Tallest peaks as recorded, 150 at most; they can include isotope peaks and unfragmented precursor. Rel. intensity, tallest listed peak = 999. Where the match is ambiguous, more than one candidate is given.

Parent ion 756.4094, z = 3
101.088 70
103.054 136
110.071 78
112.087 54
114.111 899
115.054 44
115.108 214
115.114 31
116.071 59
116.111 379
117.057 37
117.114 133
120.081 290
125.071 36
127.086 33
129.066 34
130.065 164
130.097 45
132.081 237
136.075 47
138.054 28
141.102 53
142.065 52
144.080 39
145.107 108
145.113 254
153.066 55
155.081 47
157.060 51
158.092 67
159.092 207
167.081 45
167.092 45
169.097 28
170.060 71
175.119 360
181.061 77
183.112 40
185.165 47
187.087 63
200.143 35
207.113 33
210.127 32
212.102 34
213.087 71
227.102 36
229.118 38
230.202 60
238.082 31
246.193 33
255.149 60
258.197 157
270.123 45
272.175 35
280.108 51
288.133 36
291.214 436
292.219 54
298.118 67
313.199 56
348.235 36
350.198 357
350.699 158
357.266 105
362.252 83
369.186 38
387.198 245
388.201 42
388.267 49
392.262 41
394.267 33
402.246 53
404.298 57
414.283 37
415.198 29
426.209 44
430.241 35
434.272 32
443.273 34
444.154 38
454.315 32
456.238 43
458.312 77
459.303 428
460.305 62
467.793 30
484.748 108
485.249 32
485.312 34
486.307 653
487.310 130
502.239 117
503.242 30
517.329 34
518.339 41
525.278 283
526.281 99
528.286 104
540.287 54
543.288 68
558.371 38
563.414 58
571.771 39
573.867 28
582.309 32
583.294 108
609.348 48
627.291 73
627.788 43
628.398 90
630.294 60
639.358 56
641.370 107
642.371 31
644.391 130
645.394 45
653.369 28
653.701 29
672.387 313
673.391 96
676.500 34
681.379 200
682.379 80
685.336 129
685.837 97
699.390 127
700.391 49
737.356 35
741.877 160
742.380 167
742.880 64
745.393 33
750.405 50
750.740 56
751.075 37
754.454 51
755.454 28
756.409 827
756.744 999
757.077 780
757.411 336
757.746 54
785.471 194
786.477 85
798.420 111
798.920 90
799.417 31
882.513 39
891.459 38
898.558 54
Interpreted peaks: 175.12: y1, 387.20: y3, 699.39: y6, 350.20: y6^2, 456.24: y8^2, 484.75: y9^2, 571.77: y10^2, 685.34: y12^2, 741.88: y13^2, 798.42: y14^2, 891.46: y15^2, 258.20: b1, 357.27: b2, 486.31: b3, 672.39: b4, 785.47: b5, 898.56: b6, 158.09: y1-NH3, 369.19: y3-H2O, 582.31: y5-H2O, 583.29: y5-NH3, 681.38: y6-H2O, 627.29: y11-NH3^2, 230.20: a1, 458.31: a3, 644.39: a4, 750.41: precursor-H2O^3, 756.41: precursor^3, 127.09: int GP-CO, 155.08: int GP, 213.09: int PD, 229.12: int VE, 313.20: int VGR, 415.20: int VEW, 426.21: int GRPD, 444.15: int C[+71.0371]GPD, 525.28: int PDVGR, 112.09: immonium R-NH3, 159.09: immonium W, 114.11: reporter ion, 115.11: reporter ion, 115.11: reporter ion, 116.11: reporter ion, 117.11: reporter ion, 350.70: y6^2 M+1, 388.20: y3 M+1, 485.25: y9^2 M+1, 487.31: b3 M+1, 526.28: int PDVGR M+1, 627.79: y11-NH3^2 M+1, 645.39: a4 M+1, 673.39: b4 M+1, 682.38: y6-H2O M+1, 685.84: y12^2 M+1, 700.39: y6 M+1, 742.38: y13^2 M+1, 742.88: y13^2 M+2, 750.74: precursor-H2O^3 M+1, 751.08: precursor-H2O^3 M+2, 756.74: precursor^3 M+1, 757.08: precursor^3 M+2, 757.41: precursor^3 M+3, 786.48: b5 M+1, 798.92: y14^2 M+1, 799.42: y14^2 M+2
Peptide call: [+144.1021]-LVEWIIVQC[+71.0371]GPDVGRPDR (90%)
Monoisotopic mass: 2266.2014 Da
Mass error: +2.2 ppm
From protein: Transgelin (TAGLN, Q01995)
Residues: 30-47
Observed mass: 2266.206 Da
Order not fixed by the main ion series: V7-Q8, P11-D12, V13-R15, P16-D17

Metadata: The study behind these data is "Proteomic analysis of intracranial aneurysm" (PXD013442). Sample species: Homo sapiens. The proteins were cleaved with trypsin. Fragment spectra were generated by HCD and measured on LTQ Orbitrap.